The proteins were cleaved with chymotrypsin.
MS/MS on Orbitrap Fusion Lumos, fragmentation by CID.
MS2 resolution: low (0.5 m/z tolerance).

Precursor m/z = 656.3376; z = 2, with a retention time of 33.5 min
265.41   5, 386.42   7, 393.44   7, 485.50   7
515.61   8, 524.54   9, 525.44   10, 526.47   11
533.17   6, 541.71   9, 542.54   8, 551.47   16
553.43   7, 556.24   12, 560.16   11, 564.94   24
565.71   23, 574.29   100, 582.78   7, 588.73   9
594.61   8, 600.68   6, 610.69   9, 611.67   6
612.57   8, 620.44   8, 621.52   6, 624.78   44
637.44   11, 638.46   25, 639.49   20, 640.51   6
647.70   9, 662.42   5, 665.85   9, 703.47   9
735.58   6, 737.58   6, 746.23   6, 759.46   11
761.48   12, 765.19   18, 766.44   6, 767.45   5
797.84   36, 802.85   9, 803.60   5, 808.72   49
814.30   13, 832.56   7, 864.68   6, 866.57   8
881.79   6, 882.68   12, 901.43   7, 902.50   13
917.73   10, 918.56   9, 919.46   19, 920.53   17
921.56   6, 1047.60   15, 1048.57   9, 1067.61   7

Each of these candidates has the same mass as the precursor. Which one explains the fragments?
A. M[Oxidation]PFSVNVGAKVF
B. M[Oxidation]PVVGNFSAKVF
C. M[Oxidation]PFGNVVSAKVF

M[Oxidation]PFGNVVSAKVF, listed as C.

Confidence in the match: high, 99%
Identified fragments: [(393.44, "y3"), (524.54, "b10(2+)"), (551.47, "y5"), (574.29, "b11(2+) or y11-18(2+)"), (662.42, "b6"), (761.48, "b7"), (901.43, "b9-18"), (902.50, "b9-17"), (919.46, "b9"), (920.53, "y9"), (921.56, "y9+i"), (1047.60, "b10"), (1048.57, "b10+i"), (1067.61, "y10")]